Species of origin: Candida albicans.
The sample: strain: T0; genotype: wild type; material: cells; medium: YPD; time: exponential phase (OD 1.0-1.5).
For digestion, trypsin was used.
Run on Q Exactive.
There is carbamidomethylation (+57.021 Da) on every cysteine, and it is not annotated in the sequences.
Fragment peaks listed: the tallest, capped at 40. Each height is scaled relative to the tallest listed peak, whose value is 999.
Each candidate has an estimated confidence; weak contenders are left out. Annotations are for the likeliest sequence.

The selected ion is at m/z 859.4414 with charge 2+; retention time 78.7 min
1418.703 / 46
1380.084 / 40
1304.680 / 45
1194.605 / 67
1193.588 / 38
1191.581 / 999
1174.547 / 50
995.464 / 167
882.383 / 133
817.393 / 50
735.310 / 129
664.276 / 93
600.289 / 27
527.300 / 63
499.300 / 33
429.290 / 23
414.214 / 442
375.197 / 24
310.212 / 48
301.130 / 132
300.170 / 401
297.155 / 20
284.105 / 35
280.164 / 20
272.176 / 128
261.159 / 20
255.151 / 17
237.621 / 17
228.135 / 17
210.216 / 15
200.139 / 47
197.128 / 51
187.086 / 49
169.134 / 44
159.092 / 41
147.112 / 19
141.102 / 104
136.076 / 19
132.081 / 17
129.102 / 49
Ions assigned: y1-H2O at 129.102, y1 at 147.112, imm. W at 159.092, int. PV-CO at 169.134, int. PV at 197.128, int. NL-CO at 200.139, int. NL at 228.135, y2 at 261.159, a2 at 272.176, b2 at 300.170, int. WN at 301.130, int. LPV at 310.212, y3 at 375.197, b3 at 414.214, a4 at 499.300, b4 at 527.300, y5 at 664.276, y6 at 735.310, y7 at 882.383, y8 at 995.464, y10-NH3 at 1174.547, y10 at 1191.581, y11 at 1304.680, y12 at 1418.703
Candidate: LWNLPVIFACENNK (0.99)
PTMs: only the fixed ones
Calculated mass: 1716.8658 Da
Precursor mass error: +1.4 ppm
Protein: Pyruvate dehydrogenase E1 component subunit alpha (PDA1, Q5A0Z9)
Protein's organism: Candida albicans
Precursor neutral mass: 1716.868 Da
Residues the ladder does not order: L1-W2, P5-V6, C10-E11